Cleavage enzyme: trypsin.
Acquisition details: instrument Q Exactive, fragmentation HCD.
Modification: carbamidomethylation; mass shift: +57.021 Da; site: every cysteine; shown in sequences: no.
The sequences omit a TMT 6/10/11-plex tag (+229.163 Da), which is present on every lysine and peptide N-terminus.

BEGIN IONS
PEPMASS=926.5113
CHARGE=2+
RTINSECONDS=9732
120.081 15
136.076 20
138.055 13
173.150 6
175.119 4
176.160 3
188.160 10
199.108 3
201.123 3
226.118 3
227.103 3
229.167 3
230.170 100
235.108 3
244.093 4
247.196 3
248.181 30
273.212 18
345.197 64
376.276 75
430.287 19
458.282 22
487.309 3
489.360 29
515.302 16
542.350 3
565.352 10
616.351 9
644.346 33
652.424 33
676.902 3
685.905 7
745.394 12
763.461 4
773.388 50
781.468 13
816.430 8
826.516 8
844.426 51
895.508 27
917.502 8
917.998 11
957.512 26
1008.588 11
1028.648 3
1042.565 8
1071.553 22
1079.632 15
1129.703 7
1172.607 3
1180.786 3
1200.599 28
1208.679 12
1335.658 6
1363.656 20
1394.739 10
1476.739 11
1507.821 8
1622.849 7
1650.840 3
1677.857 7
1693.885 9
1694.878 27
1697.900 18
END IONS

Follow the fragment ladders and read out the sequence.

At charge 2+, a precursor m/z of 926.5113 gives a neutral mass of 1851.008 Da.

Take water plus a proton (19.018) as the start and read the y series from the C-terminus:
y1 376.276: +357.258 = K(+229.16)
y2 489.360: +113.084 = L/I
y3 652.424: +163.064 = Y
y4 781.468: +129.044 = E
y5 895.508: +114.040 = N
y6 1008.588: +113.080 = L/I
y7 1079.632: +71.044 = A
y8 1208.679: +129.047 = E
y 1394.739: +186.060 = perhaps W, or A + D, or E + G (order unknown)
y 1507.821: +113.082 = L/I
Going from the last y ion to the whole peptide (MH+): 344.19 = D with the terminal +229.16

Beginning at a proton (1.007), read the b ions from the N-terminus:
b1 345.197: +344.190 = D with the terminal +229.16
b2 458.282: +113.085 = L/I
b3 515.302: +57.020 = G
b4 644.346: +129.044 = E
b5 773.388: +129.042 = E
b6 844.426: +71.038 = A
b7 957.512: +113.086 = L/I
b8 1071.553: +114.041 = N
b9 1200.599: +129.046 = E
b10 1363.656: +163.057 = Y
b11 1476.739: +113.083 = L/I
(MH+ - H2O) less the final b ion: 357.27 = K(+229.16)

The peptide comes out as DLGEEALNEYLK, calculated mass 1851.003 Da. Note that the steps do not separate L from I.

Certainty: 99%
Labelled peaks: 136.08 -> Y immonium, 230.17 -> intact tag, 244.09 -> int NE, 345.20 -> b1, 376.28 -> y1, 430.29 -> a2, 458.28 -> b2, 487.31 -> a3, 489.36 -> y2, 515.30 -> b3, 616.35 -> a4, 644.35 -> b4, 652.42 -> y3, 745.39 -> a5, 763.46 -> y4-18, 773.39 -> b5, 781.47 -> y4, 816.43 -> a6, 844.43 -> b6, 895.51 -> y5, 917.50 -> precursor-18^2+, 918.00 -> precursor-17^2+, 957.51 -> b7, 1008.59 -> y6, 1071.55 -> b8, 1079.63 -> y7, 1172.61 -> a9, 1200.60 -> b9, 1208.68 -> y8, 1335.66 -> a10, 1363.66 -> b10, 1394.74 -> y10, 1476.74 -> b11, 1507.82 -> y11